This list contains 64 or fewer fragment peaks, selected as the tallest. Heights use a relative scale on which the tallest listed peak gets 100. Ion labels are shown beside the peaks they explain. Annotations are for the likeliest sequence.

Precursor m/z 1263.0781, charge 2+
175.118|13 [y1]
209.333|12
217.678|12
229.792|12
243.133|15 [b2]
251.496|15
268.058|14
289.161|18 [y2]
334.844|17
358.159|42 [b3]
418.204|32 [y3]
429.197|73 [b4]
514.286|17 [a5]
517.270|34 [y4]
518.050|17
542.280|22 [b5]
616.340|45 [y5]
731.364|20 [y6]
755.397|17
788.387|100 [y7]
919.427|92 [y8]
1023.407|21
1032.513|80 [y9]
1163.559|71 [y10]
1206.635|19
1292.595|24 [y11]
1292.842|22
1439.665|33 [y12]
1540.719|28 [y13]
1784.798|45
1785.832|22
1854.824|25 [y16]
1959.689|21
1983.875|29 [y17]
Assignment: LEDAIEADQTFEMLMGDVVENR
ID confidence: 99%
Elemental formula: C106H169N27O40S2
Intensity explained: 75%
Backbone bonds with an ion: 18 of 21
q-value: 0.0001
Residues the ladder does not order: L1-E2, A7-Q9

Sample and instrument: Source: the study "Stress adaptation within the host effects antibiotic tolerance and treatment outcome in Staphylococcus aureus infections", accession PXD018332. The sample was obtained from Staphylococcus aureus. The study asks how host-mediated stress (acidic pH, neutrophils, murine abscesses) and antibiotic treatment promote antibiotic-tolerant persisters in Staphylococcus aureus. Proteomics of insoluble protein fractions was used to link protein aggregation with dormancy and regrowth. Sample details: extract: insoluble protein fraction, trypsin digest. Digestion was done with trypsin. Instrument of acquisition: Q Exactive.